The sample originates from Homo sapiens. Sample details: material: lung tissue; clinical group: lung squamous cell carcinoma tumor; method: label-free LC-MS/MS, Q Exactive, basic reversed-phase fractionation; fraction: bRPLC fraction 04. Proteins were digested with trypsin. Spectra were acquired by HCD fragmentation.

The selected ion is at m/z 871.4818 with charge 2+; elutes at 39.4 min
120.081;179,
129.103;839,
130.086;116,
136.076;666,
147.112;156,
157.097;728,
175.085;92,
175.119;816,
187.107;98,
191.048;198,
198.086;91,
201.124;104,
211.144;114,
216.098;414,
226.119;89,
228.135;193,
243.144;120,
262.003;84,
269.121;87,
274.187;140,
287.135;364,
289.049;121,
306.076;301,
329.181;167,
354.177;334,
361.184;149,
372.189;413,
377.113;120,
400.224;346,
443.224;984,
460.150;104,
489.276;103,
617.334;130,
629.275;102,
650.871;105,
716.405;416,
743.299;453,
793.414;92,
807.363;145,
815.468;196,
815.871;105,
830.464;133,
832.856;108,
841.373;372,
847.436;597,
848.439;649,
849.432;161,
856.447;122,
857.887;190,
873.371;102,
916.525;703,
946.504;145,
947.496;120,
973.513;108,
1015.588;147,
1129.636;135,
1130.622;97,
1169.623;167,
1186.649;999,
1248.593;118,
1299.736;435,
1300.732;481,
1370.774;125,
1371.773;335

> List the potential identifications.
- [+43.0058]-LSQALGNVTVVQKGER | 99%

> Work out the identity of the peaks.
1186.649 y11
443.224 b4
129.103 a1
175.119 y1
157.097 b1
916.525 y8
1300.732 y12+i
1299.736 y12
716.405 y6
216.098 internal-SQ
372.189 b3
287.135 y2-NH3
354.177 b3-H2O
815.468 y7
228.135 internal-VQ
1169.623 y11-NH3
361.184 y3
1015.588 y9
1129.636 y10
617.334 y5
1370.774 y13
201.124 internal-VT
489.276 y4
198.086 internal-SQ-H2O
226.119 b2-H2O

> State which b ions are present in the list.
b1, b3 and b4.